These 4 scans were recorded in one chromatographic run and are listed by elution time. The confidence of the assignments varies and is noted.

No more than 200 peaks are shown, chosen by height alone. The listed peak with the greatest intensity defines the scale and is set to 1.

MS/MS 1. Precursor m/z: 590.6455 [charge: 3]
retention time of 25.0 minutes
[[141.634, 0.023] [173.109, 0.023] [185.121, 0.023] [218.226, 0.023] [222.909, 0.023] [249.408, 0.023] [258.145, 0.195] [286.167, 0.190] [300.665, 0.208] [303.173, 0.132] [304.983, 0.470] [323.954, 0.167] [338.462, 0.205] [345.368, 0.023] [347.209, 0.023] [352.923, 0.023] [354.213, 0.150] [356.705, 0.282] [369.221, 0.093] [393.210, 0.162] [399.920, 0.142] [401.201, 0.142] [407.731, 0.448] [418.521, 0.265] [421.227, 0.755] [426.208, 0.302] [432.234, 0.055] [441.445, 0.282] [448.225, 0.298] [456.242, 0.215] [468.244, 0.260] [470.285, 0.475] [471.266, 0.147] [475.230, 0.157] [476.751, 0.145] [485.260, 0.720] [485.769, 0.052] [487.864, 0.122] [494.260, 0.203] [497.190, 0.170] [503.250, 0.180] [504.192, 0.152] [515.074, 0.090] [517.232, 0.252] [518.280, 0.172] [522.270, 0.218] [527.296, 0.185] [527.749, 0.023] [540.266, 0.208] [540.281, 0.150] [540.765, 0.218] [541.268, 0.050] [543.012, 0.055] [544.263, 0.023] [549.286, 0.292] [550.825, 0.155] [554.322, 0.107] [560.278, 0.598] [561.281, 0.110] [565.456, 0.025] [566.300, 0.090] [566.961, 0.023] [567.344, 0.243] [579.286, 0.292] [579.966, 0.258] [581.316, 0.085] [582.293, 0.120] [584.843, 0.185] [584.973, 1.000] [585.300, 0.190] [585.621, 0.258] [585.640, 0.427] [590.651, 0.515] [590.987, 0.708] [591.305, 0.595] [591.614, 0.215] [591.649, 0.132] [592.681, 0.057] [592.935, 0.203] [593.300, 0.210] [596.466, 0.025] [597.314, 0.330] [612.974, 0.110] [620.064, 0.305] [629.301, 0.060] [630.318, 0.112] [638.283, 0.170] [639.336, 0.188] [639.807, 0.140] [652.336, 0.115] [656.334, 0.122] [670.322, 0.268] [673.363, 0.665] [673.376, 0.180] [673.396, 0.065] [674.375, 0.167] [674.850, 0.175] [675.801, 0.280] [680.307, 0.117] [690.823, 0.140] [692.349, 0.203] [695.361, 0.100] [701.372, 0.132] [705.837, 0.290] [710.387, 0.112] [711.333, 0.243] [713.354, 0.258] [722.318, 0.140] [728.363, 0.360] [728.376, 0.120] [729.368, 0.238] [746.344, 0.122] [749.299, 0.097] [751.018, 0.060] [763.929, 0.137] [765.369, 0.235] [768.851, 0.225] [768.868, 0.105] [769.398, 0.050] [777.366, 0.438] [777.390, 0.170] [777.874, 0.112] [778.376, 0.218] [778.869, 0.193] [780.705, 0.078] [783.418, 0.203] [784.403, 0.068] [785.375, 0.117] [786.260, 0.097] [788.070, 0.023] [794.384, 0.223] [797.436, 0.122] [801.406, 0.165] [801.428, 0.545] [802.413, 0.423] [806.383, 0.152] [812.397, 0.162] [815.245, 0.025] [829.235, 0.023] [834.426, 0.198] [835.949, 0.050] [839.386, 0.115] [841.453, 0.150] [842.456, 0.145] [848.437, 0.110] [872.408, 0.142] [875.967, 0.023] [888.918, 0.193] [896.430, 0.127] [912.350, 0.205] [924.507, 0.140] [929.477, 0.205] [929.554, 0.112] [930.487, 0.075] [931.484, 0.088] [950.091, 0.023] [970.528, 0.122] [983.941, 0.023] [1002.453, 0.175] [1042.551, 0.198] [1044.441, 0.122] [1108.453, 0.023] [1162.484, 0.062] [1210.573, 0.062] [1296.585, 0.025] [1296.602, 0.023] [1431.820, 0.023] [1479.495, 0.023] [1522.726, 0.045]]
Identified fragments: 303.173 [y2 +QR]; 560.278 [y4 +EQ]; 673.363 [y5 +L]; 801.428 [y6 +Q]; 929.477 [y7 +Q]; 1042.551 [y8 +L]; 470.285 [b3 +[Carbamidomethyl]-RKQ]; 728.363 [b5 +EE]; 841.453 [b6 +L]; 421.227 [b6^2+]; 485.260 [b7^2+ +Q]; 549.286 [b8^2+ +Q]; 656.334 [y5-NH3]; 783.418 [y6-H2O]; 784.403 [y6-NH3]; 456.242 [y7-H2O^2+]; 581.316 [b4-H2O]; 582.293 [b4-NH3]; 711.333 [b5-NH3]; 476.751 [b7-NH3^2+]; 540.281 [b8-H2O^2+]; 540.765 [b8-NH3^2+]; 597.314 [b9-NH3^2+]; 584.973 [precursor-NH3^3+]; 541.268 [b8-NH3^2+ 13C]; 561.281 [y4 13C]; 729.368 [b5 13C]; 842.456 [b6 13C]; 930.487 [y7 13C]; 931.484 [y7 13C2]
Best hit: [Carbamidomethyl]-RKQEELQQLEQQR
Reliability: moderate
Alternatives: none in contention

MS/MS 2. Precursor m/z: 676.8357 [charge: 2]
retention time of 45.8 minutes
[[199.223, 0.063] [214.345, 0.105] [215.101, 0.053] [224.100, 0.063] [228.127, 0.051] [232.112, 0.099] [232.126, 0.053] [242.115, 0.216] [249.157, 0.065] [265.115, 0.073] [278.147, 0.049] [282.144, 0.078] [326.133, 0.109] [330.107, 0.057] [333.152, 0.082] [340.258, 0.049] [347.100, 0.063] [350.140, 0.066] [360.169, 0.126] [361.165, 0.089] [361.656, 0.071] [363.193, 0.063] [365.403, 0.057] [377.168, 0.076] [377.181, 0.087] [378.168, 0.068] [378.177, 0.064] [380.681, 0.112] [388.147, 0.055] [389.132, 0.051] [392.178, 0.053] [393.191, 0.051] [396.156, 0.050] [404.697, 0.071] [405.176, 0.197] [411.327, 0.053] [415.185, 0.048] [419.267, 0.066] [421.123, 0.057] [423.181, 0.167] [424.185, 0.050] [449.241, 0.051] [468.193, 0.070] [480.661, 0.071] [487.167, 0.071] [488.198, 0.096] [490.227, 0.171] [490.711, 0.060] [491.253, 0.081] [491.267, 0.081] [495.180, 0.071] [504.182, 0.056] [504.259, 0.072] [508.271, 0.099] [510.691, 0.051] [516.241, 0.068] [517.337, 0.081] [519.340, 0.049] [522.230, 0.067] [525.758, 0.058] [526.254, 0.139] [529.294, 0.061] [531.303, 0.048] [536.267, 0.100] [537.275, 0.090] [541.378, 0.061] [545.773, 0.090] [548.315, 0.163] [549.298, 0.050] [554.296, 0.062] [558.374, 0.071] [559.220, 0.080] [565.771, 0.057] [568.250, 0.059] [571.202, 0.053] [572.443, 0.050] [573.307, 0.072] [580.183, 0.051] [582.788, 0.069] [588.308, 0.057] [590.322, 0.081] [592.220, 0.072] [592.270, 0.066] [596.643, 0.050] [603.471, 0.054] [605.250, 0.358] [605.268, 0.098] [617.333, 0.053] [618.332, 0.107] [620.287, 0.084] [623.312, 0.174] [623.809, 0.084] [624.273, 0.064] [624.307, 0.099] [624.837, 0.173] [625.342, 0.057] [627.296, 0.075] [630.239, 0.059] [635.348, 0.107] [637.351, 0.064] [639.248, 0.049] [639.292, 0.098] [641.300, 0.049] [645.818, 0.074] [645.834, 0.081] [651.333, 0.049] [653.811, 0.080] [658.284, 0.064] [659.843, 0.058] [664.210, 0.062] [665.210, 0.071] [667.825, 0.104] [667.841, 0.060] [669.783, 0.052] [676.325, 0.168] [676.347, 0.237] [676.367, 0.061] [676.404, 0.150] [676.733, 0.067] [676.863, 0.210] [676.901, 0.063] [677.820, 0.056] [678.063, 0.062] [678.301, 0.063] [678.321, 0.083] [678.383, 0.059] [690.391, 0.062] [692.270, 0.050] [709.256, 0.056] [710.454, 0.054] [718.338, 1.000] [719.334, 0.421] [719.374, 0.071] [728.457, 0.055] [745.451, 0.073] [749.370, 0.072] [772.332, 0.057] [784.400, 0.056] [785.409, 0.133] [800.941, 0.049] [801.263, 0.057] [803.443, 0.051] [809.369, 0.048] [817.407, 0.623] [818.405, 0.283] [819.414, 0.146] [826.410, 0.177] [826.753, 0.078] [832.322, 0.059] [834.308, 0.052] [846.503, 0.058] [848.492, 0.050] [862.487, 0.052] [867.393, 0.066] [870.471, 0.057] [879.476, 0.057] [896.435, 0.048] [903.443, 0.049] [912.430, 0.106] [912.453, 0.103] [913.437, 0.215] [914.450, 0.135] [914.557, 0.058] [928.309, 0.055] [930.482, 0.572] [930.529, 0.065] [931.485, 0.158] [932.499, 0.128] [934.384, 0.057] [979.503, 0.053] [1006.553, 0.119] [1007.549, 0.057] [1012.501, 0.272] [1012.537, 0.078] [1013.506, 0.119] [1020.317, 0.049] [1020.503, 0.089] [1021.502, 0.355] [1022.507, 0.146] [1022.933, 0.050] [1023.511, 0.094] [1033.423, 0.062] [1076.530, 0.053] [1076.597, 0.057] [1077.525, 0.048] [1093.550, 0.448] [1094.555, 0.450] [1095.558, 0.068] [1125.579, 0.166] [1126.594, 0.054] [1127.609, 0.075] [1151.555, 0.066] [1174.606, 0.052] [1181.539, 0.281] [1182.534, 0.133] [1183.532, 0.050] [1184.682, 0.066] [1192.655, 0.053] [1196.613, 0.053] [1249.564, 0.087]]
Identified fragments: 490.227 [y4]; 605.250 [y5 +D]; 718.338 [y6 +L]; 817.407 [y7 +V]; 930.482 [y8 +L]; 1093.550 [y9 +Y]; 423.181 [b3 +[Carbamidomethyl]-TTY]; 536.267 [b4 +L]; 635.348 [b5 +V]; 1076.530 [y9-NH3]; 242.115 [b2-H2O]; 405.176 [b3-H2O]; 617.333 [b5-H2O]; 232.126 [a2]; 667.825 [precursor-H2O^2+]; 424.185 [b3 13C]; 818.405 [y7 13C]; 819.414 [y7 13C2]; 931.485 [y8 13C]; 1077.525 [y9-NH3 13C]; 1094.555 [y9 13C]; 1095.558 [y9 13C2]
Best hit: [Carbamidomethyl]-TTYLVLDEADR
Reliability: moderate
Alternatives: none in contention

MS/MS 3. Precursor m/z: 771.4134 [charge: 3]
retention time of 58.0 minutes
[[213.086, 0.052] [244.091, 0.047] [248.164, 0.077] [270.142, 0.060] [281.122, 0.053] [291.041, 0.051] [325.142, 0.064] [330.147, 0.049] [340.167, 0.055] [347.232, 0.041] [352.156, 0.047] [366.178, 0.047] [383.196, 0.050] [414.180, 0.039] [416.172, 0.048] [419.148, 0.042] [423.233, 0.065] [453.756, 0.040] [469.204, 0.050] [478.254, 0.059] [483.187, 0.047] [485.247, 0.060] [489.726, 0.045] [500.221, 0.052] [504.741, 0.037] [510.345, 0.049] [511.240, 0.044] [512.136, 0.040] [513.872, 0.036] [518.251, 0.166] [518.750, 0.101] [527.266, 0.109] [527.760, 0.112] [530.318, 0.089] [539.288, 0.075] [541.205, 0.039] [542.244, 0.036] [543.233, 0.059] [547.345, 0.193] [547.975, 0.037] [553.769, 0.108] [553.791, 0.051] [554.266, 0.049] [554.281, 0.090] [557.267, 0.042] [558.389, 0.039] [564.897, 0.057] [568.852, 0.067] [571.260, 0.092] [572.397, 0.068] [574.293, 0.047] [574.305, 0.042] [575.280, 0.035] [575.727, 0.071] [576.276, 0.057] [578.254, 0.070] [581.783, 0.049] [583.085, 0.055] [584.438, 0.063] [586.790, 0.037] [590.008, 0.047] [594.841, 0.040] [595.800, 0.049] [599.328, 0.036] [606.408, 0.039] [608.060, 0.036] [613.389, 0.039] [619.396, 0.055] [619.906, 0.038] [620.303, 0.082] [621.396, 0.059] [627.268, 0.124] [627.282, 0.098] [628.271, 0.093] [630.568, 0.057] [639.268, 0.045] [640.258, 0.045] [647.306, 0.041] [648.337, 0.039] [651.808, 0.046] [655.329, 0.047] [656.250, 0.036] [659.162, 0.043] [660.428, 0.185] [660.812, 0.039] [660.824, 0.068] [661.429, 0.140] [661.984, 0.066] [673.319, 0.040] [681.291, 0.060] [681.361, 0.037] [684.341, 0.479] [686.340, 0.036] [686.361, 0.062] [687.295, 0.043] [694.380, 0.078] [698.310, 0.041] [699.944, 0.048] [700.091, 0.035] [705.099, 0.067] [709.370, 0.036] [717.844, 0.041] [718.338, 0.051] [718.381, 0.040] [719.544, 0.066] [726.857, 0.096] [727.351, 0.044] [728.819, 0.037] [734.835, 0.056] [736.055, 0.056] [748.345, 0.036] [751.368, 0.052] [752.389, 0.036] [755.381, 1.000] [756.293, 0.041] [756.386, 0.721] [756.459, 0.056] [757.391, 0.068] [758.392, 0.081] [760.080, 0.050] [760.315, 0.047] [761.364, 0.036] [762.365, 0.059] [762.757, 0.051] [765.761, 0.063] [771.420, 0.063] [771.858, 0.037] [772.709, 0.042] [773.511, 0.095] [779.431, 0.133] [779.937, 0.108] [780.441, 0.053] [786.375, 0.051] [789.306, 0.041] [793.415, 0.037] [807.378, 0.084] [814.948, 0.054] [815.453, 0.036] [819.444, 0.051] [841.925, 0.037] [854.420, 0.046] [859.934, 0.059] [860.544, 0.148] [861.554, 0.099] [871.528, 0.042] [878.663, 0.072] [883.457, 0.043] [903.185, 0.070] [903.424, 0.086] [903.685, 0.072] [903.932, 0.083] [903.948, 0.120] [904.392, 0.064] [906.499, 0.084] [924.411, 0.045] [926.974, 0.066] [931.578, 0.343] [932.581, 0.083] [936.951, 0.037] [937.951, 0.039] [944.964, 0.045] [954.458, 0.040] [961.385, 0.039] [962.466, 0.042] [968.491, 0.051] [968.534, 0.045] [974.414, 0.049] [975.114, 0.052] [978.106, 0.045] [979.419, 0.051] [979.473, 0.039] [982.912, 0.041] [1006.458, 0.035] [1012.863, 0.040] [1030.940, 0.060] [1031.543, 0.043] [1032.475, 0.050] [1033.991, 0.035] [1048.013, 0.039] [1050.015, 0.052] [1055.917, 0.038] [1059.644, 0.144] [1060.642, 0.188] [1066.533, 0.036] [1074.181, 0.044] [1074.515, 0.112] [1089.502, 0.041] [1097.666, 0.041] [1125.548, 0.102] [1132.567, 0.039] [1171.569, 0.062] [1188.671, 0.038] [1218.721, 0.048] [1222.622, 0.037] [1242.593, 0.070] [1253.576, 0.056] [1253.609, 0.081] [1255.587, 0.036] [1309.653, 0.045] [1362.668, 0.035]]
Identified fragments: 248.164 [y2 +TK]; 347.232 [y3 +V]; 547.345 [y5 +SL]; 660.428 [y6 +L]; 773.511 [y7 +I]; 860.544 [y8 +S]; 931.578 [y9 +A]; 1059.644 [y10 +Q]; 530.318 [y10^2+]; 1188.671 [y11 +E]; 594.841 [y11^2+]; 779.431 [y15^2+]; 814.948 [y16^2+ +A]; 571.260 [b4]; 684.341 [b5 +L]; 755.381 [b6 +A]; 527.266 [b9^2+ +PNS]; 1253.576 [b11 +AE]; 726.857 [b13^2+ +QA]; 883.457 [b16^2+ +SIL]; 926.974 [b17^2+ +S]; 518.251 [b9-H2O^2+]; 553.769 [b10-H2O^2+]; 717.844 [b13-H2O^2+]; 718.338 [b13-NH3^2+]; 761.364 [b14-H2O^2+]; 518.750 [b9-H2O^2+ 13C]; 554.266 [b10-H2O^2+ 13C]; 661.429 [y6 13C]; 756.386 [b6 13C]; 757.391 [b6 13C2]; 779.937 [y15^2+ 13C]; 780.441 [y15^2+ 13C2]; 815.453 [y16^2+ 13C]; 861.554 [y8 13C]; 932.581 [y9 13C]; 1060.642 [y10 13C]
Best hit: [Carbamidomethyl]-RNQDLAPNSAEQASILSLVTK
Reliability: weak
Alternatives: RNQD[Carbamidomethyl]LAPNSAEQASILSLVTK (very weak)
The fragments leave the site open.

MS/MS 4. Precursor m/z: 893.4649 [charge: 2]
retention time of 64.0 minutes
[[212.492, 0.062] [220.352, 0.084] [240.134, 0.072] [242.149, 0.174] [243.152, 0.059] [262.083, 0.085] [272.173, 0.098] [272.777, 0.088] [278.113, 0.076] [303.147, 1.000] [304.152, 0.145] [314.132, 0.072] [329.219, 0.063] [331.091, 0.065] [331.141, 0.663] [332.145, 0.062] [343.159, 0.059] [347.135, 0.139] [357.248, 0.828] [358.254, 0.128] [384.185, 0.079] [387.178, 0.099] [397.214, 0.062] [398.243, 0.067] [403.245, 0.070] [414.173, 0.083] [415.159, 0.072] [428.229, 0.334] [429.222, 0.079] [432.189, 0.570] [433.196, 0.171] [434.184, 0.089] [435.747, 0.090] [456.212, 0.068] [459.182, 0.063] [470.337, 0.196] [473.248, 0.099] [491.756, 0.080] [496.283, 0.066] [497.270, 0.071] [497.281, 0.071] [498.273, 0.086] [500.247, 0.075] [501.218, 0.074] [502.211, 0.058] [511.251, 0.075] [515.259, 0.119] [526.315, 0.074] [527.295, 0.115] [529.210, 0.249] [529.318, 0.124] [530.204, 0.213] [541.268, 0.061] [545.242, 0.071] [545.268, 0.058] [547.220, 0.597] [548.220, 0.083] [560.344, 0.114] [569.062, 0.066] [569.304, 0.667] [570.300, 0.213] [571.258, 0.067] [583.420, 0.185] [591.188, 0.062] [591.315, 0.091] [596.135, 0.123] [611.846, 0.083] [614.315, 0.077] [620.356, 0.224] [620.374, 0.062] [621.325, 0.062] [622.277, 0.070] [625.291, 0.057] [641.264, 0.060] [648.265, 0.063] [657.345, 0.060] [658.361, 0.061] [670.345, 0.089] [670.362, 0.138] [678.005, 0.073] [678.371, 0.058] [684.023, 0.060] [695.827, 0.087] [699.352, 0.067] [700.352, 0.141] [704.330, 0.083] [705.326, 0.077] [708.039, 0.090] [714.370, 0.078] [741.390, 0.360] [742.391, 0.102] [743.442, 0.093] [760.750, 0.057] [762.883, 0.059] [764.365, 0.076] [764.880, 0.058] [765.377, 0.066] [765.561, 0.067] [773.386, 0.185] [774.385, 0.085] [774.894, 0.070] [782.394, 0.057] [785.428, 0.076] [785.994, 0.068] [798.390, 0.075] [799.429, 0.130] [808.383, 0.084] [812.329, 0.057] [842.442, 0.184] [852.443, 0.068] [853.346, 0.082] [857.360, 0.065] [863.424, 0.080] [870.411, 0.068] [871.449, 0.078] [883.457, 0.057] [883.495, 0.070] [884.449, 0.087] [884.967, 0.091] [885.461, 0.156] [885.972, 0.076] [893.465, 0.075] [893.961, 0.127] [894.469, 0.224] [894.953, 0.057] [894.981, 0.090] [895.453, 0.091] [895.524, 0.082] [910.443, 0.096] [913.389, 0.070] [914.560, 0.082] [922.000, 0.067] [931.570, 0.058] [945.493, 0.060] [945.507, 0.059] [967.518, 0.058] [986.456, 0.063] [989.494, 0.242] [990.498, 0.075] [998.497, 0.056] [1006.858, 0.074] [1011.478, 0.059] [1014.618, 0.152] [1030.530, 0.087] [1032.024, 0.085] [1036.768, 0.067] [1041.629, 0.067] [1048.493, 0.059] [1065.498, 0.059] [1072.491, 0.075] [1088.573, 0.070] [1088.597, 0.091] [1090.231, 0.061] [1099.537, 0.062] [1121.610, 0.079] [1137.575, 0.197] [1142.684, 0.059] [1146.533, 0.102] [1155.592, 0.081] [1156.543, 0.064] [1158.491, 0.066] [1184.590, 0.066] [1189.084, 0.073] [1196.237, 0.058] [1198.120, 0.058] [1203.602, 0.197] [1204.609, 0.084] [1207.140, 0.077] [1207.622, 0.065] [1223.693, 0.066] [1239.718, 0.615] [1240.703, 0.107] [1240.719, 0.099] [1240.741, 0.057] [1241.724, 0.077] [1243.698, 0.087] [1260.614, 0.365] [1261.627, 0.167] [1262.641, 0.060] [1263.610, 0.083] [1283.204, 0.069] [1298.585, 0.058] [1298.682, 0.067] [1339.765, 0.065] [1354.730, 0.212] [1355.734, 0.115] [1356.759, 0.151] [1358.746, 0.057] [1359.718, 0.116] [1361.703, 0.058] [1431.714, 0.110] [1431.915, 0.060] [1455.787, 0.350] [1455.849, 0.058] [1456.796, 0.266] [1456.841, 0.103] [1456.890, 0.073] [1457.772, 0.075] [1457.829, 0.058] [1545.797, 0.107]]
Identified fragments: 357.248 [y3 +PLK]; 470.337 [y4 +L]; 583.420 [y5 +L]; 743.442 [y6 +C[Carbamidomethyl]]; 1014.618 [y9 +TGL]; 1239.718 [y11 +PQ]; 620.356 [y11^2+]; 1354.730 [y12 +D]; 1455.787 [y13 +T]; 331.141 [b2 +[Carbamidomethyl]-C[Carbamidomethyl]I]; 432.189 [b3 +T]; 547.220 [b4 +D]; 611.846 [y11-NH3^2+]; 414.173 [b3-H2O]; 529.210 [b4-H2O]; 1298.585 [b11-H2O]; 303.147 [a2]; 884.449 [precursor-H2O^2+]; 884.967 [precursor-NH3^2+]; 893.465 [precursor^2+]; 314.132 [internal TDP]; 384.185 [internal PQTG]; 497.270 [internal PQTGL]; 304.152 [a2 13C]; 332.145 [b2 13C]; 358.254 [y3 13C]; 433.196 [b3 13C]; 548.220 [b4 13C]; 885.461 [precursor-NH3^2+ 13C]; 893.961 [precursor^2+ 13C]; 894.469 [precursor^2+ 13C2]; 1240.719 [y11 13C]; 1241.724 [y11 13C2]; 1355.734 [y12 13C]; 1456.796 [y13 13C]
Best hit: [Carbamidomethyl]-C[Carbamidomethyl]ITDPQTGLC[Carbamidomethyl]LLPLK
Reliability: moderate
Alternatives: none in contention

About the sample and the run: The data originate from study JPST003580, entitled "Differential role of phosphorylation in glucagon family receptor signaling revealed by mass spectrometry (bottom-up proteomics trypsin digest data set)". The sample analysed here came from Homo sapiens. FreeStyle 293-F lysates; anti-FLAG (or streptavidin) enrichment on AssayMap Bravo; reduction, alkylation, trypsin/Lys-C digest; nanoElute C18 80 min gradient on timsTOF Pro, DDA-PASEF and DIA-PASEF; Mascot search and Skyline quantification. Experimental condition: strain: FreeStyle 293-F; material: cells; treatment: biotinylated GCGR antagonist; dose: 1 µM; time: 10 min. Proteolysis: trypsin.